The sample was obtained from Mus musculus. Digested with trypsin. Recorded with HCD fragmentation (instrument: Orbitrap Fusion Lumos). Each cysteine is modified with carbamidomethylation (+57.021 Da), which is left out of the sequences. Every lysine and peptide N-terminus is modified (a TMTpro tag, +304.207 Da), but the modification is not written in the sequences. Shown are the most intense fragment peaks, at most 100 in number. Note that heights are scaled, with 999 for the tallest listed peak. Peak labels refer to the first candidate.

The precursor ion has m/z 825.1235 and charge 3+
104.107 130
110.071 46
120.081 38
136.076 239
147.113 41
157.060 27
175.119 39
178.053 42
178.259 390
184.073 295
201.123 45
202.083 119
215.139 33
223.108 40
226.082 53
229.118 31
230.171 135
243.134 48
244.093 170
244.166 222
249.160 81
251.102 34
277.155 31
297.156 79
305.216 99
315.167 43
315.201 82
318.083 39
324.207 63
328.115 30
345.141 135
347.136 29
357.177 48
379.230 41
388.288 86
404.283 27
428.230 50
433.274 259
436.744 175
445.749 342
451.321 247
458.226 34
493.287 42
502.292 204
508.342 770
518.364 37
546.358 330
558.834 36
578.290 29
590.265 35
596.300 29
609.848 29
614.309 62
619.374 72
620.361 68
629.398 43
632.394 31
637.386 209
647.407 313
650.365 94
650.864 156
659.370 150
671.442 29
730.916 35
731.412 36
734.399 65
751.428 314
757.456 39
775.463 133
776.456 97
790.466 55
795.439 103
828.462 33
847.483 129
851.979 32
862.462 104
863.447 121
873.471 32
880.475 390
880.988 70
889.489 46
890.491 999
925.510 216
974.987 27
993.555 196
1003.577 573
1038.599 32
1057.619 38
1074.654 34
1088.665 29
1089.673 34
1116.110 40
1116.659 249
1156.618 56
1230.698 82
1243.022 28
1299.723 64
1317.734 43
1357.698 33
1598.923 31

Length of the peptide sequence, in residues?
16 residues.

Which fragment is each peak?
{"451.32": "y1", "508.34": "y2", "637.39": "y3", "751.43": "y4", "880.48": "y5", "993.56": "y6", "1156.62": "y7", "1357.70": "y9", "433.27": "b1", "546.36": "b2", "647.41": "b3", "775.46": "b4", "890.49": "b5", "1003.58": "b6", "1116.66": "b7", "1230.70": "b8", "1317.73": "b9", "619.37": "y3-H2O", "620.36": "y3-NH3", "734.40": "y4-NH3", "862.46": "y5-H2O", "863.45": "y5-NH3", "629.40": "b3-H2O", "757.46": "b4-H2O", "873.47": "b5-NH3", "1299.72": "b9-H2O", "518.36": "a2", "1088.67": "a7", "184.07": "internal NS-H2O", "201.12": "internal DL-CO", "202.08": "internal NS", "215.14": "internal LT", "223.11": "internal SY-CO", "229.12": "internal DL", "243.13": "internal IE", "244.09": "internal QD", "249.16": "internal YI-CO", "251.10": "internal SY", "277.16": "internal YI", "297.16": "internal LNS-H2O", "315.17": "internal LNS", "345.14": "internal TQD", "357.18": "internal QDL", "458.23": "internal LTQD", "136.08": "imm. Y", "305.22": "whole tag", "1089.67": "a7 M+1"}

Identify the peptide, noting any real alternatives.
QLTQDLLNSYIENEGK - 0.99

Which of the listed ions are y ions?
y1, y2, y3, y4, y5, y6, y7 and y9.

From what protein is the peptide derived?
Heat shock 70 kDa protein 4L (Hspa4l, P48722), residues 591 to 606.

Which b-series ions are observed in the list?
b1, b2, b3, b4, b5, b6, b7, b8 and b9.

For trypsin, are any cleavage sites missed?
Missed cleavages: none.